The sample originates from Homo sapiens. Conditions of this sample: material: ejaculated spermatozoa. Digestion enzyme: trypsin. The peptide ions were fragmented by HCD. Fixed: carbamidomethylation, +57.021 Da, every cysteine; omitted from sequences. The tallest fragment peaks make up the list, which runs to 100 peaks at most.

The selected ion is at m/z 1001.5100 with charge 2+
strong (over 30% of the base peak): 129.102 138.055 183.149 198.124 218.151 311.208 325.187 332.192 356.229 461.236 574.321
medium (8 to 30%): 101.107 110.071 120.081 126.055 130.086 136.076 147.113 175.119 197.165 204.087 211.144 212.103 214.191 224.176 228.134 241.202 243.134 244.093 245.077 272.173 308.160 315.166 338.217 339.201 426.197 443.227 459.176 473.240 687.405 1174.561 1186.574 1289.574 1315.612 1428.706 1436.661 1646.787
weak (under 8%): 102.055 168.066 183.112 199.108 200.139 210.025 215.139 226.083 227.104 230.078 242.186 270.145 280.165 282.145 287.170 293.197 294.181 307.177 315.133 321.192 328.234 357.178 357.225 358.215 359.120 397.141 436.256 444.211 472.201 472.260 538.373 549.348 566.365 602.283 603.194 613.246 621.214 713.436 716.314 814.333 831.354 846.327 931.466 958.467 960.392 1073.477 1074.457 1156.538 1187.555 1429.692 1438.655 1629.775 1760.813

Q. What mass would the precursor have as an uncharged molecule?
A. 2001.005 Da, i.e. (m/z − 1.00728) × 2.

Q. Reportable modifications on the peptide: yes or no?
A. No, none to report.

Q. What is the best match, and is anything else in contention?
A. KINPIFDENDELIENAK
Est. probability: 99%
Other contenders: nothing close

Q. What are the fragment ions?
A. 129.102 [y1-H2O] | 461.236 [y4] | 332.192 [y3] | 325.187 [int INP] | 183.149 [int PI-CO] | 356.229 [b3] | 574.321 [y5] | 218.151 [y2] | 339.201 [b3-NH3] | 338.217 [b3-H2O] | 211.144 [int PI] | 1436.661 [y12] | 147.113 [y1] | 315.166 [y3-NH3] | 443.227 [y4-H2O] | 473.240 [int PIFD] | 130.086 [y1-NH3] | 1646.787 [y14] | 212.103 [int NP] | 1289.574 [y11] | 224.176 [b2-H2O] | 101.107 [a1] | 228.134 [int IN] | 1315.612 [b11] | 120.081 [immonium F] | 687.405 [y6] | 243.134 [int EL] | 1174.561 [y10] | 214.191 [a2] | 1428.706 [b12] | 244.093 [int EN] | 245.077 [int DE] | 1186.574 [b10] | 328.234 [a3] | 436.256 [b4-NH3] | 566.365 [b5] | 538.373 [a5] | 358.215 [int PIF] | 713.436 [b6] | 200.139 [y2-H2O] | 226.083 [int EN-H2O] | 1629.775 [y14-NH3] | 1156.538 [y10-H2O] | 102.055 [immonium E] | 315.133 [int ENA] | 444.211 [y4-NH3] | 602.283 [int PIFDE] | 1760.813 [y15] | 549.348 [b5-NH3] | 472.201 [int NDEL] | 242.186 [b2] | 357.178 [int IEN] | 931.466 [y8] | 230.078 [int ND] | 359.120 [int DEN] | 215.139 [int EL-CO]

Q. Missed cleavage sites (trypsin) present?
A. 1 left uncut: after K1.